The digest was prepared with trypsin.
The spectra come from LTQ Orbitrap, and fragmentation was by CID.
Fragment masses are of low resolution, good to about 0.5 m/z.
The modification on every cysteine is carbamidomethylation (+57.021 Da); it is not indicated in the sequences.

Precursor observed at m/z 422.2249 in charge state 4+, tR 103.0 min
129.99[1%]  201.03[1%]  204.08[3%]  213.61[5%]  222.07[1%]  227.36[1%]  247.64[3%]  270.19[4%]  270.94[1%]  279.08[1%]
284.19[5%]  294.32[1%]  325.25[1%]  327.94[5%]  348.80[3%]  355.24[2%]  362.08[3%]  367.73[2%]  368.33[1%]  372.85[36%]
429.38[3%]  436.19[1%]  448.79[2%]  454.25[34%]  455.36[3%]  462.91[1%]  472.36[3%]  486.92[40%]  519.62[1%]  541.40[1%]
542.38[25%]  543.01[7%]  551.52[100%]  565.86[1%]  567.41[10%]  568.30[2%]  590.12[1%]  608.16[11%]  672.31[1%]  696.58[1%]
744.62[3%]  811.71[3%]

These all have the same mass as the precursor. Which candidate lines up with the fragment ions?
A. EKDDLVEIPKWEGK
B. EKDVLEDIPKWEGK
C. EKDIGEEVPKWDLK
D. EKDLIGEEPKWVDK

Option B.

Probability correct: 0.99
Fragment assignments: 204.08 -> y(2) | 744.62 -> y(6) | 372.85 -> y(6)++ | 429.38 -> y(7)++ | 486.92 -> y(8)++ | 551.52 -> y(9)++ | 608.16 -> y(10)++ | 472.36 -> b(4) | 542.38 -> y(9)-H2O++ | 355.24 -> b(3)-H2O | 454.25 -> b(4)-H2O | 567.41 -> b(5)-H2O | 455.36 -> b(4)-H2O iso1 | 568.30 -> b(5)-H2O iso1